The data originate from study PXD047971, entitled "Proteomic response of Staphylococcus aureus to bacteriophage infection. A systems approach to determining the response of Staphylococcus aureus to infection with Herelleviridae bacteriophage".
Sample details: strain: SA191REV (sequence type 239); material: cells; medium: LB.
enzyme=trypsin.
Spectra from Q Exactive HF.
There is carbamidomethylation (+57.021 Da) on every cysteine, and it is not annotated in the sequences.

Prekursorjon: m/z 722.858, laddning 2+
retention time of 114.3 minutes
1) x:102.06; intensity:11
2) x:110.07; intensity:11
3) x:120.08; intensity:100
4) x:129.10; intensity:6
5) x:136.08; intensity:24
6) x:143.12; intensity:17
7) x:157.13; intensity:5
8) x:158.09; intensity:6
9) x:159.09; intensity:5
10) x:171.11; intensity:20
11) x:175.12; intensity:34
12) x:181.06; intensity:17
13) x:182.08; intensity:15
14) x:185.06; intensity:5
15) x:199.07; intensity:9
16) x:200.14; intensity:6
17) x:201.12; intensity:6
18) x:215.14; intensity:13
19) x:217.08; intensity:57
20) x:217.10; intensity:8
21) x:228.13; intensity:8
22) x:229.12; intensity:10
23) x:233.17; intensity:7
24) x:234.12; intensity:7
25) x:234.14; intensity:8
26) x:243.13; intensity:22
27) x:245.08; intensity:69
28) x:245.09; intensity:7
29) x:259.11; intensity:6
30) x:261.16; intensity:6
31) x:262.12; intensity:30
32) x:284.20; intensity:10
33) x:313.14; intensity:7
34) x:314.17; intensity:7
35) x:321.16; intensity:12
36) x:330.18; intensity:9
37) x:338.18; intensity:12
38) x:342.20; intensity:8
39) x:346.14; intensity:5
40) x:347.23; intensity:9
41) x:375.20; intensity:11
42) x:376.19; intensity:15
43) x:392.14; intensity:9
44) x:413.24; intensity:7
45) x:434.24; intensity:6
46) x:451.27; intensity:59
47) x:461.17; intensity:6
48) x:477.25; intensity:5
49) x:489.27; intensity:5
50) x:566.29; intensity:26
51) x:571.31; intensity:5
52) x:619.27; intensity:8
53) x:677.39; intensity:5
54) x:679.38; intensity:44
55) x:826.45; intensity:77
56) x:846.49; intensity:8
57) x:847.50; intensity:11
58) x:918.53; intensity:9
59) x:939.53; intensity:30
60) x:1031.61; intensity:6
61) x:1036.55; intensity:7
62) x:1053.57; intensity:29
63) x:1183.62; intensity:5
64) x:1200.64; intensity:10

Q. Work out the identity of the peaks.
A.
* 175.12 = y1 +R
* 338.18 = y2 +Y
* 451.27 = y3 +L
* 566.29 = y4 +D
* 679.38 = y5 +L
* 826.45 = y6 +F
* 939.53 = y7 +L
* 1053.57 = y8 +N
* 1200.64 = y9 +F
* 245.08 = b2 +DE
* 392.14 = b3 +F
* 619.27 = b5 +NL
* 158.09 = y1-NH3
* 321.16 = y2-NH3
* 434.24 = y3-NH3
* 1036.55 = y8-NH3
* 1183.62 = y9-NH3
* 217.08 = a2
* 200.14 = int. NL-CO
* 201.12 = int. LD-CO
* 228.13 = int. NL
* 229.12 = int. LD
* 233.17 = int. LF-CO
* 234.12 = int. FN-CO
* 261.16 = int. LF
* 262.12 = int. FN
* 342.20 = int. LDL
* 375.20 = int. FNL
* 376.19 = int. FLD
* 489.27 = int. LFLD
* 102.06 = immonium E
* 120.08 = immonium F
* 136.08 = immonium Y

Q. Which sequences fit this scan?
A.
  DEFNLFLDLYR, very strong
Further peaks fit a co-eluting peptide: AVLELAGITDILSK [z=2] - b2 171.11, y2 234.14, b3 284.20, y3 347.23, b4 413.24, y8 846.49